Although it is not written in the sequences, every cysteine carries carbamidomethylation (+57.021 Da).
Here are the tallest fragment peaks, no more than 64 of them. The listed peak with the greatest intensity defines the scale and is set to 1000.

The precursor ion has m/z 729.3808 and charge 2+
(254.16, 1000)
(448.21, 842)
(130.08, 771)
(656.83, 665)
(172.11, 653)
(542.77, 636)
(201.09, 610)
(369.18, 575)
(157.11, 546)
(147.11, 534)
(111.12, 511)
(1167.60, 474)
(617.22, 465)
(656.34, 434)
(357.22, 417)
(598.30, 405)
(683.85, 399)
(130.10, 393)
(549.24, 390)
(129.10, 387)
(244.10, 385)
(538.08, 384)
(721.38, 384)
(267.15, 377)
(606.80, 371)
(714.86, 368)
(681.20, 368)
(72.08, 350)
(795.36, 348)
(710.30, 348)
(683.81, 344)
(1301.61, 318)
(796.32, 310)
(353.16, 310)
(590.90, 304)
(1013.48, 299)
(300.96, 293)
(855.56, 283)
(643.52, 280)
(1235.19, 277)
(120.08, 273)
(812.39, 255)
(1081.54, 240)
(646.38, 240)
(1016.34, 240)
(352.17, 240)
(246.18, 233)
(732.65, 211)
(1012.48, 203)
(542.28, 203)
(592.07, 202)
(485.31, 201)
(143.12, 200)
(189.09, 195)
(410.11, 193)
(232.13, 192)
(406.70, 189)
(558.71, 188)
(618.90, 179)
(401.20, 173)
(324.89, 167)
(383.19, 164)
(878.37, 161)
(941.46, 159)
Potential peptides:
- RPDSLQDTVAEVK, 90%
Modified residues: none
Formula: C61H104N18O23
Error: -3.5 ppm
Share of listed intensity explained: 23%
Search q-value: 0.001
From protein: Large ribosomal subunit protein uL15 (rplO, I3R7N7)
Protein's organism: Haloferax mediterranei
Order taken from the database: R1-P2, D3-D7, T8-A10
Interpreted peaks:
147.11	y1
646.38	y6
254.16	b2
812.39	b7
406.70	b7++
542.28	b10++
606.80	b11++
656.34	b12++
357.22	y3-H2O
795.36	b7-NH3
448.21	b8-H2O++
72.08	imm. V

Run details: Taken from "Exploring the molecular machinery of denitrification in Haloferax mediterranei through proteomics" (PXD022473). Sample: Haloferax mediterranei ATCC 33500. Sample details: strain: R-4 (ATCC 33500); material: membrane fraction (detergent micelles); genotype: wild type; treatment: anaerobic with 50 mM nitrate (denitrifying); time: 6 days anaerobic incubation; medium: 20% salt water with 0.5% yeast extract; extract: Triton X-100 solubilised membrane proteins; method: reversed-phase peptide LC, positive ESI QTOF, Auto MS/MS. The protease here was trypsin. Peptides were fragmented with CID.